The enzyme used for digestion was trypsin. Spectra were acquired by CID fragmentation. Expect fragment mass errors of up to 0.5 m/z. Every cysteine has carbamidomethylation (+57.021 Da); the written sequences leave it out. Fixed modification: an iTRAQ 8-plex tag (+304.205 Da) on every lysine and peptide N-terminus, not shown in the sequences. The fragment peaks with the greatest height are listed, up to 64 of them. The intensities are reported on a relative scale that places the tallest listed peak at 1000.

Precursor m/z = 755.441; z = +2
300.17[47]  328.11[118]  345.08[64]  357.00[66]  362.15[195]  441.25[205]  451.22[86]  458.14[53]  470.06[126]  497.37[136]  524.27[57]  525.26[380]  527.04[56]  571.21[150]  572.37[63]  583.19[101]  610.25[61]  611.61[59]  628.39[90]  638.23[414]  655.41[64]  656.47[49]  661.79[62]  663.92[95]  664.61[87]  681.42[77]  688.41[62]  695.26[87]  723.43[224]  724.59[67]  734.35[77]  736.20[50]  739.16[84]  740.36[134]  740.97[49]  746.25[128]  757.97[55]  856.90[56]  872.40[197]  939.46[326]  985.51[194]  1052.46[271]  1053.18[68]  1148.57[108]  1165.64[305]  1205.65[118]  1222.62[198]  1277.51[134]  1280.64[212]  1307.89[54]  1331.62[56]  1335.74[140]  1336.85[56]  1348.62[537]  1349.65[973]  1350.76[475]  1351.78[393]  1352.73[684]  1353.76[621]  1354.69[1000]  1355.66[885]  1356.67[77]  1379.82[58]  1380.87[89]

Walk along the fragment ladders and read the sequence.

Precursor record: m/z 755.441 | charge 2+ | neutral mass 1508.867 Da.

y ladder, starting at 19.018 for water plus a proton, read from the C-terminus:
y? 345.08: +326.06 = maybe Y + Y
y? 458.14: +113.06 = L/I
y? 571.21: +113.07 = L/I
y? 872.40: +301.19 = a mass that would fit D + W
y? 985.51: +113.11 = L/I
y? 1148.57: +163.06 = Y
Gap from the last y ion to MH+: 361.30 = G with the terminal +304.21

b series, N-terminal residue first, counted from a proton (1.007):
b1 362.15: +361.14 = G with the terminal +304.21
b2 525.26: +163.11 = Y
b3 638.23: +112.97 = L/I
b5 939.46: +301.23 = a mass that would fit D + W
b6 1052.46: +113.00 = L/I
b7 1165.64: +113.18 = L/I
b8 1222.62: +56.98 = G
b9 1335.74: +113.12 = L/I
Taking water and the last b ion from MH+ leaves 156.12 = R

Reading, N- to C-terminus: GYL{301.23}LLGLR (unresolved stretches are given as masses). Any L could be I.

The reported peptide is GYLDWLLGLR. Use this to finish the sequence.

- DW: calculated 301.106, observed 301.23
The whole peptide comes to 1508.866 Da, against 1508.867 measured.

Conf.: very strong, 99%
Identified fragments: b3 (638.23); b2 (525.26); b5 (939.46); b7 (1165.64); b6 (1052.46); y4-NH3 (441.25); b8 (1222.62); y7 (872.40); b1 (362.15); y8 (985.51); y5 (571.21); b9 (1335.74); a2 (497.37); y6-NH3 (740.36); prec-H2O++ (746.25); y3-NH3 (328.11); y9 (1148.57); y3 (345.08); y5 13C (572.37); a3 (610.25); b9 13C (1336.85); y4 (458.14)